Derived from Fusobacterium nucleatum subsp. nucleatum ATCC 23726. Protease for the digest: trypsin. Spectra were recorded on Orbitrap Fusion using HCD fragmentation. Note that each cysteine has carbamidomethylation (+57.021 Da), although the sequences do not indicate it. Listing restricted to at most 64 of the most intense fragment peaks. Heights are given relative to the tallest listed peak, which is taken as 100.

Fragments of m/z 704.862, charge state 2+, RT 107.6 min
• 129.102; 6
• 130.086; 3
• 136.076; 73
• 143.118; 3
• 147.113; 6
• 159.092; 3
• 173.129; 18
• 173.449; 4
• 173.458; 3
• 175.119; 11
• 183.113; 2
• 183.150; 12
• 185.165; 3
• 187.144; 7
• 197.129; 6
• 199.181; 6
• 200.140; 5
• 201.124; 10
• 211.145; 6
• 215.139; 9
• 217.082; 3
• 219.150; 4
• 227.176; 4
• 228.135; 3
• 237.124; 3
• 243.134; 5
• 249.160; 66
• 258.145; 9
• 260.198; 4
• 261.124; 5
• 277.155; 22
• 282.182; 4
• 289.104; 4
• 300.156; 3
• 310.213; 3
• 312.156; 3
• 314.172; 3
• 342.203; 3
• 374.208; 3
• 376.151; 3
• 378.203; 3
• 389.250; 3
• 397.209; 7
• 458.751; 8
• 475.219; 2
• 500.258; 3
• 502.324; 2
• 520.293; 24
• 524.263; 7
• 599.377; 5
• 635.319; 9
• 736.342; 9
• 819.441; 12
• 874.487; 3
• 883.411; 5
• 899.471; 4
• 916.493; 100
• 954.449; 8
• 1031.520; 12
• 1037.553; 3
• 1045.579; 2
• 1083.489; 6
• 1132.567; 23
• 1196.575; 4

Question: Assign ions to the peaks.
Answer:
imm. Y	136.076
y_1	175.119
int. PI-CO	183.150
int. PI	211.145
int. TD	217.082
a_2	249.160
b_2	277.155
int. PIA	282.182
int. IAD	300.156
b_3	378.203
y_3	389.250
int. DPIA	397.209
y_8++	458.751
b_4-H2O	475.219
y_4	520.293
y_5	635.319
y_7	819.441
y_8-NH3	899.471
y_8	916.493
y_9	1031.520
y_10	1132.567

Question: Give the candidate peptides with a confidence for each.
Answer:
* YLTDPIADMLTR (near certain, 99%)
Further peaks fit a co-eluting peptide: ITLEAFPDYWR (2+, m/z 705.86): b_2 215.139, y_3 524.263, y_5 736.342, y_6 883.411, y_7 954.449, y_8 1083.489, y_9 1196.575